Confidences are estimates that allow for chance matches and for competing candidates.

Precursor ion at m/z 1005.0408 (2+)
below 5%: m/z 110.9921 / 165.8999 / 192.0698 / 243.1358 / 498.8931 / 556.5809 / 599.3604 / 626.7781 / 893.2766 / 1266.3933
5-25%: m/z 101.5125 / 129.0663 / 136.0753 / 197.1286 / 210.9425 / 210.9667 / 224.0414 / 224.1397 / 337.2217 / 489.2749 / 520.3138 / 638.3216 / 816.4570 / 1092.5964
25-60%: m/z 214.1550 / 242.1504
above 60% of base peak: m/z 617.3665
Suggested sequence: QIIENGYVYIAQPPLYK
How sure: high, 90%
Calculated mass: 2008.0670 Da; Precursor error: +0.0 ppm; Intensity explained: 69%; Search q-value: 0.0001; Source protein: DNA gyrase subunit B (gyrB, P05652); Residues the ladder does not order: Q1-I2, I3-I10, A11-Q12, P14-K17
Fragment matches:
ion	m/z
y4	520.3138
y5	617.3665
y7	816.4570
b2	242.1504
b2-H2O	224.1397
b3-H2O	337.2217
b6-NH3	638.3216
a2	214.1550
internal IE	243.1358
immonium Y	136.0753

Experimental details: This one is from Bacillus subtilis subsp. subtilis str. 168. Recorded for this sample: strain: 168. Proteolysis: trypsin. Spectra were acquired on Q Exactive.